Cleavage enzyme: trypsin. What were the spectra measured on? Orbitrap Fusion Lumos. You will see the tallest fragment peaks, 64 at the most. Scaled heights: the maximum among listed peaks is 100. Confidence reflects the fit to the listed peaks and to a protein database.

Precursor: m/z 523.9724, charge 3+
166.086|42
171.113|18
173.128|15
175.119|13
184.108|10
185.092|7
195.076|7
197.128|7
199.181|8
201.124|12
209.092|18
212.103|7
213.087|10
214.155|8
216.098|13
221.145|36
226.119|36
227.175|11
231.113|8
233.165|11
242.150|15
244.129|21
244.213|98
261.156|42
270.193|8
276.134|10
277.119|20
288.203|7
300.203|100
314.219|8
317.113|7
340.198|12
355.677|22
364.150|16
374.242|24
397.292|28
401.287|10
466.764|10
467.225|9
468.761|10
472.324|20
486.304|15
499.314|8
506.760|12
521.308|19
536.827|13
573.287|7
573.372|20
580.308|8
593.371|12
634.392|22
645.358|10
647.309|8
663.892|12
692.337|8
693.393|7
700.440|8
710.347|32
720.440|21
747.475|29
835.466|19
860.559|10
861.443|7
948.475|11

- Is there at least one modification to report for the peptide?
  No.

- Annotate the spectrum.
  261.156: y(2); 374.242: y(3); 521.308: y(4); 634.392: y(5); 747.475: y(6); 860.559: y(7); 499.314: y(8)++; 663.892: y(11)++; 244.129: b(2); 573.287: b(5); 710.347: b(6); 355.677: b(6)++; 468.761: b(8)++; 226.119: b(2)-H2O; 692.337: b(6)-H2O; 467.225: int TVEH

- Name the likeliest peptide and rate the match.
  1. DKTVEHILLFINK, 99%

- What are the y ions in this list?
  y2, y3, y4, y5, y6, y7, y8 and y11.

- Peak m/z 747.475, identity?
  m/z 747.475 corresponds to y(6), i.e. the last 6 residues (LLFINK), charge 1+.

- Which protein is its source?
  Ubiquitin-like protein ATG12 (EHI_065840, C4M000), residues 66 to 78.